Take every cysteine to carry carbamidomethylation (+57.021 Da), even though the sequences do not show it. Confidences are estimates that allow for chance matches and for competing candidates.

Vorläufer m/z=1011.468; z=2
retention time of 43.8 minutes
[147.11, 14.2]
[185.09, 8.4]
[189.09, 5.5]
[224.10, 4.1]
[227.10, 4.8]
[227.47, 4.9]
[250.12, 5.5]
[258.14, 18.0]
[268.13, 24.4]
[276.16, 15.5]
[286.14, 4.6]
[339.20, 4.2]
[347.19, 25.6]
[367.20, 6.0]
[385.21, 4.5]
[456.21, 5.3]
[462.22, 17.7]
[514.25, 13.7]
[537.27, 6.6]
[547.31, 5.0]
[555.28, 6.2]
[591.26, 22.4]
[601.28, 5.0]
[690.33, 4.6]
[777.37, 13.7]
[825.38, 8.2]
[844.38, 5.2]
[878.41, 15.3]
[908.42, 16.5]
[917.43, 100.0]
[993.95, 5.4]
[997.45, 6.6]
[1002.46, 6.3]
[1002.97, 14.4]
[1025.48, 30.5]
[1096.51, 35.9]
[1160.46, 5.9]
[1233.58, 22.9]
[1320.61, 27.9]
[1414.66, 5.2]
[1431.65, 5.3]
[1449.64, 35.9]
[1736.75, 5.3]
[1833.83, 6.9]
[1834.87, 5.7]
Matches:
1) STPSTVESHAFTSVEDAEK, probability 0.99
PTMs: none
Molecular formula: C85H132N22O35
Calculated monoisotopic mass: 2020.9225 Da
Cleavages seen: 16 of 18
Protein match: ATPase, AAA family (MXAN_2989, Q1D825)
Species: Myxococcus xanthus
Interpreted peaks:
147.11	y1
276.16	y2
347.19	y3
462.22	y4
591.26	y5
690.33	y6
777.37	y7
878.41	y8
1025.48	y9
1096.51	y10
1233.58	y11
1320.61	y12
1449.64	y13
825.38	y15++
1833.83	y17
917.43	y17++
189.09	b2
286.14	b3
997.45	b10
1431.65	b14
268.13	b3-H2O
456.21	b5-H2O
555.28	b6-H2O
908.42	b9-H2O
258.14	a3
1002.46	parent-H2O++
1002.97	parent-NH3++
185.09	PS internal
385.21	PSTV internal
514.25	PSTVE internal
601.28	PSTVES internal

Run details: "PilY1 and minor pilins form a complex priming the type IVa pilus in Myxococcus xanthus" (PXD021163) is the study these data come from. Taxonomy: Myxococcus xanthus DK 1622. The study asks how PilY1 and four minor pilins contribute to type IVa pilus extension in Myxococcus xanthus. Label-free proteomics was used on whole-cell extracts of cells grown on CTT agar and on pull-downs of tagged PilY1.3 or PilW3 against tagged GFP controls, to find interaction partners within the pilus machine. Recorded for this sample: strain: DK1622 derivative. The sample was digested using trypsin. The mass spectrometer was Q Exactive.